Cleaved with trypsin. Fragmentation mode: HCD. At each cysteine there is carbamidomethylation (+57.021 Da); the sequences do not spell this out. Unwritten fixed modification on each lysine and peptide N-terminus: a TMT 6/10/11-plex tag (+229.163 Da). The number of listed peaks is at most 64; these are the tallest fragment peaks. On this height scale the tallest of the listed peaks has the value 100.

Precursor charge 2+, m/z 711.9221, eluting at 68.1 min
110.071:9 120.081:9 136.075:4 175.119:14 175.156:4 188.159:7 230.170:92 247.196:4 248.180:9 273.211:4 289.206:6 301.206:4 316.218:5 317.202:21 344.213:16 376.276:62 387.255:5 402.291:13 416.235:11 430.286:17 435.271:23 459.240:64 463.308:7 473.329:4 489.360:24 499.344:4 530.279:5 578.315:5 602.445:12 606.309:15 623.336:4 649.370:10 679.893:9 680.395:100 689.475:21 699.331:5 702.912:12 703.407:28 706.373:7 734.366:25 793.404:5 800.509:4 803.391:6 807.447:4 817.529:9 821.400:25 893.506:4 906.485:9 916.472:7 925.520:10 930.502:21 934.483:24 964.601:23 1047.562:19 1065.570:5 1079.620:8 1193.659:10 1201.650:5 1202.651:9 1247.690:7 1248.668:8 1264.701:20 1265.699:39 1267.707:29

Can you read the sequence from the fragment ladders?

The uncharged mass of the precursor at m/z 711.9221 (2+) is 1421.830 Da.

y ladder as read from the C-terminus, with water plus a proton (19.018) as the base:
y1 376.276: +357.258 = K(+229.16)
y2 489.360: +113.084 = L/I
y3 602.445: +113.085 = L/I
y4 689.475: +87.030 = S
y5 817.529: +128.054 = Q
y6 964.601: +147.072 = F
y7 1079.620: +115.019 = D
Spacing between the final y ion and MH+: 343.22 = N with the terminal +229.16

b series, read from the N-terminus, beginning at a proton (1.007):
b1 344.213: +343.206 = N with the terminal +229.16
b2 459.240: +115.027 = D
b3 606.309: +147.069 = F
b4 734.366: +128.057 = Q
b5 821.400: +87.034 = S
b6 934.483: +113.083 = L/I
b7 1047.562: +113.079 = L/I
Subtracting water and the last b ion from MH+: 357.26 = K(+229.16)

This spectrum was matched to NDFQSLLK, which has a computed mass of 1421.828 Da. These steps cannot tell L from I.

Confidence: 99%
Interpreted peaks: 376.28: y(1); 489.36: y(2); 602.45: y(3); 689.48: y(4); 817.53: y(5); 964.60: y(6); 1079.62: y(7); 344.21: b(1); 459.24: b(2); 606.31: b(3); 734.37: b(4); 821.40: b(5); 934.48: b(6); 1047.56: b(7); 800.51: y(5)-NH3; 803.39: b(5)-H2O; 916.47: b(6)-H2O; 316.22: a(1); 578.32: a(3); 706.37: a(4); 793.40: a(5); 906.49: a(6); 702.91: precursor-H2O++; 703.41: precursor-NH3++; 120.08: imm. F; 230.17: cleaved tag